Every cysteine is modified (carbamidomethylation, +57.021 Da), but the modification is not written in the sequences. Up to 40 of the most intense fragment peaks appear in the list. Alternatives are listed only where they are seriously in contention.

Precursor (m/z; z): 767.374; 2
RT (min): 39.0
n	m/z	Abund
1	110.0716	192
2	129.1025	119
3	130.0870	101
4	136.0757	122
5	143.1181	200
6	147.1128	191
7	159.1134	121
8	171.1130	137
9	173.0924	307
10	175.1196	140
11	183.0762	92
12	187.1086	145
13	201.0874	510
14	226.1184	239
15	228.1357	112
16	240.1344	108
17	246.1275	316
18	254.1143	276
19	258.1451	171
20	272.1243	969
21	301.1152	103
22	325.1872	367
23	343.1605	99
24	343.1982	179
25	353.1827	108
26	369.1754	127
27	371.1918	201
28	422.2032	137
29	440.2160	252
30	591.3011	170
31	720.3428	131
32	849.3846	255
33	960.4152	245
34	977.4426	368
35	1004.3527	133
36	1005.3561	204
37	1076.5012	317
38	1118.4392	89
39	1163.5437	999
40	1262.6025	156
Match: EAAVSVQEESDLEK, probability 99%
Mods: none | Matched intensity: 71% | Protein: Cytoplasmic dynein 1 intermediate chain 2 (Dync1i2, O88487) | Position in protein: 42-55 | Protein's organism: Mus musculus | Residues the ladder does not order: E1-A2, S5-V6, S10-E13
Ions assigned:
m/z 1163.54: y10
m/z 272.12: b3
m/z 201.09: b2
m/z 977.44: y8
m/z 173.09: a2
m/z 254.11: b3-18
m/z 849.38: y7
m/z 440.22: b5-18
m/z 960.42: y8-17
m/z 371.19: b4
m/z 143.12: internal AV-28
m/z 147.11: y1
m/z 343.20: a4
m/z 258.15: y2-18
m/z 591.30: y5
m/z 1262.60: y11
m/z 187.11: internal VS
m/z 171.11: internal AV
m/z 720.34: y6
m/z 159.11: internal VS-28
m/z 129.10: y1-18
m/z 228.14: internal VQ
m/z 353.18: b4-18
m/z 130.09: y1-17
m/z 183.08: b2-18

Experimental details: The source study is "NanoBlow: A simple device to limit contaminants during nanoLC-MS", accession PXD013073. The biological source of the sample is Mus musculus. Protease: trypsin. Acquisition: HCD on Q Exactive.